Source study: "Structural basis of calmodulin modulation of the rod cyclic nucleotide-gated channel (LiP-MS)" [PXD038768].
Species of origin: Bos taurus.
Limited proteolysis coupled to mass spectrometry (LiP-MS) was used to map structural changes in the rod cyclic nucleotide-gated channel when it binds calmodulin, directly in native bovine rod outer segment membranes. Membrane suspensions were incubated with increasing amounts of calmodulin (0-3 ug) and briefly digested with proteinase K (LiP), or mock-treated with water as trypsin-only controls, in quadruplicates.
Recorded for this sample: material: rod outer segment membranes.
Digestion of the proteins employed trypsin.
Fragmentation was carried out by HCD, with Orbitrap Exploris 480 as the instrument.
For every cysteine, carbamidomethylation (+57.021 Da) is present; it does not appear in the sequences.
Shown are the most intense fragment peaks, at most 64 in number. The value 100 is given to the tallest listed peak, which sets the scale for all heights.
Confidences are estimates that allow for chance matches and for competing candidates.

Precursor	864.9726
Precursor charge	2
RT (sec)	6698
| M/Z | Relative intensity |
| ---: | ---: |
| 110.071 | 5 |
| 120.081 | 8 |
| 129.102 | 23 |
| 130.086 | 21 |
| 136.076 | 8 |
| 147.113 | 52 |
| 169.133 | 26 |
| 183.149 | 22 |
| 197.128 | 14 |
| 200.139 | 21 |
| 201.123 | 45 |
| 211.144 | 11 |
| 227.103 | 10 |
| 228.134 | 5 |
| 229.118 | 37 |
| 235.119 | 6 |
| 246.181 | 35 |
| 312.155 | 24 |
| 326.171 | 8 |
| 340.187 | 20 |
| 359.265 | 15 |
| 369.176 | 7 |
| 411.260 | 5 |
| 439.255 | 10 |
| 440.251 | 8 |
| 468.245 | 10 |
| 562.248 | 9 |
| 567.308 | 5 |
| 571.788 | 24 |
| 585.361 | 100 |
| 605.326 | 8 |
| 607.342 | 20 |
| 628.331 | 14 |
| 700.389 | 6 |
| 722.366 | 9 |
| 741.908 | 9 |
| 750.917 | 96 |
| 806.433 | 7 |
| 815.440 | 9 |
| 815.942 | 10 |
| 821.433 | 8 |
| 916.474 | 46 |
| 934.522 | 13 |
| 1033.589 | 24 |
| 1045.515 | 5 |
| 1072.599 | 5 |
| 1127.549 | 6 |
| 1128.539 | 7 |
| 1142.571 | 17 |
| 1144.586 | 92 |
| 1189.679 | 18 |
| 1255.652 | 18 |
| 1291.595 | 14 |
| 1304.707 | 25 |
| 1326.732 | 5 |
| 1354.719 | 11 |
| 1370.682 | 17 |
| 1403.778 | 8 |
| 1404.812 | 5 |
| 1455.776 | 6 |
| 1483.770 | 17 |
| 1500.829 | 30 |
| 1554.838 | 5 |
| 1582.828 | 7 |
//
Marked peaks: y1 = 147.113; y2 = 246.181; y3 = 359.265; y5 = 585.361; y6 = 722.366; y7 = 821.433; y8 = 934.522; y9 = 1033.589; y11 = 1189.679; y12 = 1304.707; y13 = 1403.778; y14 = 1500.829; y14 2+ = 750.917; y15 2+ = 815.440; b2 = 229.118; b3 = 326.171; b11 = 1144.586; b13 = 1370.682; b14 = 1483.770; b15 = 1582.828; y1-H2O = 129.102; y1-NH3 = 130.086; y14-H2O 2+ = 741.908; y15-H2O 2+ = 806.433; a2 = 201.123; a14 = 1455.776; a15 = 1554.838; internal-PV-CO = 169.133; internal-PV = 197.128; internal-EP = 227.103; internal-PVD = 312.155; internal-PEL = 340.187; internal-PVDG = 369.176; internal-PELV = 439.255; internal-PVDGV = 468.245; y15 2+ M+1 = 815.942
Suggested sequence: VEPVDGVVLVDPELVK with a sodium ion in place of a proton (+21.982 Da); the site is not settled (confidence 90%)
Neutral mass: 1727.931 Da